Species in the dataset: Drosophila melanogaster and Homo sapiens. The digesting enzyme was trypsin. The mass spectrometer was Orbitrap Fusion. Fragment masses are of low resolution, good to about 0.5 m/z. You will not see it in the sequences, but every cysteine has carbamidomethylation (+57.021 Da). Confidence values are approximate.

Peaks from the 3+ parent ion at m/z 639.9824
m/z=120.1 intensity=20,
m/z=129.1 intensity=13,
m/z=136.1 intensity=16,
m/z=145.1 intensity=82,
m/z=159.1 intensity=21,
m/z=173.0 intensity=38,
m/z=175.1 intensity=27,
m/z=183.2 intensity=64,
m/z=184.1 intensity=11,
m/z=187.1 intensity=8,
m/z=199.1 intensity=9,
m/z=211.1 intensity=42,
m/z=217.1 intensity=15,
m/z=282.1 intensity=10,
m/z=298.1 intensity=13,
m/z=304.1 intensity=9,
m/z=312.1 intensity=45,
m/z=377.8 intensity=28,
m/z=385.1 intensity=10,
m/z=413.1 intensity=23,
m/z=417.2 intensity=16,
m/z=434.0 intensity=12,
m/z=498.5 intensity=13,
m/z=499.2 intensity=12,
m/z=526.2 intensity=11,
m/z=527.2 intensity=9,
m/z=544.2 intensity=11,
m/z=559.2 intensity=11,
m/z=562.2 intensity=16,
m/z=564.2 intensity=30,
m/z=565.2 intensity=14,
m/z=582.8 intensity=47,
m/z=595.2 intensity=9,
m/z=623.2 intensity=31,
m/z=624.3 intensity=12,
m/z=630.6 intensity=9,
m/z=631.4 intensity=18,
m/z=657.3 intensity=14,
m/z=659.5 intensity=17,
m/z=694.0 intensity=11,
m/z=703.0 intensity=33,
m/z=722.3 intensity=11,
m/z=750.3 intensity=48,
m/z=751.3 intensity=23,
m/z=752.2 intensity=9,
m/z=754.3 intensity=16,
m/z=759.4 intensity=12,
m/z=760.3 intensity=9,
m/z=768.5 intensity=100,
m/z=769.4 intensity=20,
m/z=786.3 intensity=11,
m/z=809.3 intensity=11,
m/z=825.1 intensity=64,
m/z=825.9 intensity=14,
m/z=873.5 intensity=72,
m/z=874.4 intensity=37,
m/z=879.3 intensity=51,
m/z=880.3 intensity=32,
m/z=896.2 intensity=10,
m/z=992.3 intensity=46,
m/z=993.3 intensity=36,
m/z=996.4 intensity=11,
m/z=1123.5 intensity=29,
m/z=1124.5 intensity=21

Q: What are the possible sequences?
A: TAPLMSGHMIEWFLER, confident

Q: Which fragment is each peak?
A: 768.5 (y12(2+)); 145.1 (a2); 873.5 (y14(2+)); 825.1 (y13(2+)); 879.3 (y6); 750.3 (y5); 582.8 (y14(3+)); 992.3 (y7); 173.0 (b2); 993.3 (y7 isotope); 703.0 (y11(2+)); 880.3 (y6 isotope); 564.2 (y4); 1123.5 (y8); 175.1 (y1); 159.1 (immonium W); 1124.5 (y8 isotope); 120.1 (immonium F); 659.5 (y10(2+)); 562.2 (y8(2+)); 417.2 (y3); 565.2 (y4 isotope); 759.4 (y12-H2O(2+)); 304.1 (y2); 630.6 (y9(2+))

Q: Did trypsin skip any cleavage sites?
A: No missed sites.

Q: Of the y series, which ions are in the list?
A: y1, y2, y3, y4, y5, y6, y7, y8, y9, y10, y11, y12, y13 and y14.